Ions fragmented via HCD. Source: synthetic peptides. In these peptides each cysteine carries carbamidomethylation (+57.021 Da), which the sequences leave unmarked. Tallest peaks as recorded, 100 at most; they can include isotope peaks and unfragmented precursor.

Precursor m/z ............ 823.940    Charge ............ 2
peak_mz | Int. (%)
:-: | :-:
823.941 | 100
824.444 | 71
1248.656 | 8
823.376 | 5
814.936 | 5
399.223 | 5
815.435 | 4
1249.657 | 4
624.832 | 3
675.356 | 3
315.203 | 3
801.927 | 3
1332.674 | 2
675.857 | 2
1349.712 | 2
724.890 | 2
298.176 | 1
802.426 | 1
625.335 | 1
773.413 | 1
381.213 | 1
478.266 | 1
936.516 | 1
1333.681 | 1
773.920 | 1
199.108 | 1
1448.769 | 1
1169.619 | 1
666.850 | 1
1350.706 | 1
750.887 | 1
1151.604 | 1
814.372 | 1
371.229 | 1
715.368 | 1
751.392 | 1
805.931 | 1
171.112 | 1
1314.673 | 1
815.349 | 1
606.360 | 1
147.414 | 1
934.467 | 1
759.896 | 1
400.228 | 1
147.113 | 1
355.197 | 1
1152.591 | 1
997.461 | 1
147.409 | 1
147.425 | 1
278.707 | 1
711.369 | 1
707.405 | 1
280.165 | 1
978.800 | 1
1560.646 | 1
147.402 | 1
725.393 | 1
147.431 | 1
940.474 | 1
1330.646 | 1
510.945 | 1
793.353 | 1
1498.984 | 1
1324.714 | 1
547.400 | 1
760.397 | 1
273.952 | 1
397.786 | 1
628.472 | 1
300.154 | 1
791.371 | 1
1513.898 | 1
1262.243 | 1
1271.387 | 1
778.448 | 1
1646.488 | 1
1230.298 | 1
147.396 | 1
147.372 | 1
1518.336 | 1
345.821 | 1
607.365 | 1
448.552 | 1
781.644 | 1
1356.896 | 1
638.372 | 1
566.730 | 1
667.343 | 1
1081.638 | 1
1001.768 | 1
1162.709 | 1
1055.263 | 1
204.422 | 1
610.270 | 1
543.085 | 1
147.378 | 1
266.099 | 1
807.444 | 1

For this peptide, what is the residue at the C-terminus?
K (lysine).

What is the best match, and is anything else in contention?
1) TPVTPSQGTATKYPAK, probability 0.99

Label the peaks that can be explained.
ion	m/z
y1	147.113
a2	171.112
b2	199.108
b3-H2O	280.165
b3	298.176
y3	315.203
a4	371.229
b4-H2O	381.213
b4	399.223
b4 iso1	400.228
y4	478.266
y5	606.360
y5 iso1	607.365
y12++	624.832
y12++ iso1	625.335
y13++	675.356
y13++ iso1	675.857
y6	707.405
b7	711.369
b14++	715.368
y14++	724.890
y14++ iso1	725.393
b15++	750.887
b15++ iso1	751.392
y15++	773.413
y15++ iso1	773.920
y7	778.448
precursor-H2O++	814.936
precursor-H2O++ iso1	815.435
precursor++	823.941
precursor++ iso1	824.444
y9	936.516
b10	940.474
y11	1151.604
b12-NH3	1152.591
b12	1169.619
y12	1248.656
y12 iso1	1249.657
b13-H2O	1314.673
b13	1332.674
b13 iso1	1333.681
y13	1349.712
y13 iso1	1350.706
y14	1448.769

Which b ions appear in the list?
b2, b3, b4, b7, b10, b12, b13, b14 and b15.

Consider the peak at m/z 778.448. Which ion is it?
That peak, m/z 778.448, is y7: the last 7 residues (ATKYPAK), charge 1+.